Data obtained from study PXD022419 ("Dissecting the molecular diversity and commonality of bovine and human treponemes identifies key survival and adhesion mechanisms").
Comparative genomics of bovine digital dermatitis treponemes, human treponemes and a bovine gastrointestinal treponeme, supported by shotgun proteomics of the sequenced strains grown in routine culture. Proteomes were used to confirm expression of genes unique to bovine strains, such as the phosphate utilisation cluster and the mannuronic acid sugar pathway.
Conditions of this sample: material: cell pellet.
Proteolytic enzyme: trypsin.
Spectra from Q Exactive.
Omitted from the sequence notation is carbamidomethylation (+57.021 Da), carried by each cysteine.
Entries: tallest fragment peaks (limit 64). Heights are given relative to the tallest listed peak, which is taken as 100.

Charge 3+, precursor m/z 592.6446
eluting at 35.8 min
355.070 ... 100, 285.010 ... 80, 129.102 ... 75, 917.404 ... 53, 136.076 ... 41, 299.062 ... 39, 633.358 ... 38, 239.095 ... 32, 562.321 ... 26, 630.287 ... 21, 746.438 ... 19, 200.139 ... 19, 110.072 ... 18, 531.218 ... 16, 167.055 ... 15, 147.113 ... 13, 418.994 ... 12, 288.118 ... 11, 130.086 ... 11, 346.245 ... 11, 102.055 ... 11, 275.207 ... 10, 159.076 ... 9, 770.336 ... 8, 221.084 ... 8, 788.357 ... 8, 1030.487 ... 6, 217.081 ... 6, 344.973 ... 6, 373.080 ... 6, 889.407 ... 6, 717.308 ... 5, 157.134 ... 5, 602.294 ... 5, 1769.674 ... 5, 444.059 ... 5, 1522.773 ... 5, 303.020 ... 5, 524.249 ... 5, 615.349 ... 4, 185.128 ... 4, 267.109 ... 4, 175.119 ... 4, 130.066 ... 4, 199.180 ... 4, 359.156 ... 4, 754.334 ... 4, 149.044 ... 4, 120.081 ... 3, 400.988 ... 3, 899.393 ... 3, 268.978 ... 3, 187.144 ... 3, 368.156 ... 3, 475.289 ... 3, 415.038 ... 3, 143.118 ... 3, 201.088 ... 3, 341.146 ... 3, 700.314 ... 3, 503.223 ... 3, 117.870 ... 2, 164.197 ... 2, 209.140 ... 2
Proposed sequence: YTEHVSAEILASEAKK
How sure: 0.99
Matched intensity: 50%
Cleavages seen: 11 of 15
Source protein: NADPH-dependent glutamate synthase (sudA, A0A0B7GTF1)
Precursor neutral mass: 1774.912 Da
Order not fixed by the main ion series: Y1-H4, S6-A7
Assignments: 102.06 immonium E, 110.07 immonium H, 129.10 y1-H2O, 130.09 y1-NH3, 136.08 immonium Y, 147.11 y1, 275.21 y2, 288.12 int(SAE), 346.25 y3, 359.16 int(ASEA), 368.16 int(TEH), 475.29 y4, 503.22 a4, 531.22 b4, 562.32 y5, 602.29 a5, 615.35 y6-H2O, 630.29 b5, 633.36 y6, 746.44 y7, 770.34 b7-H2O, 788.36 b7, 889.41 a8, 899.39 b8-H2O, 917.40 b8, 1030.49 b9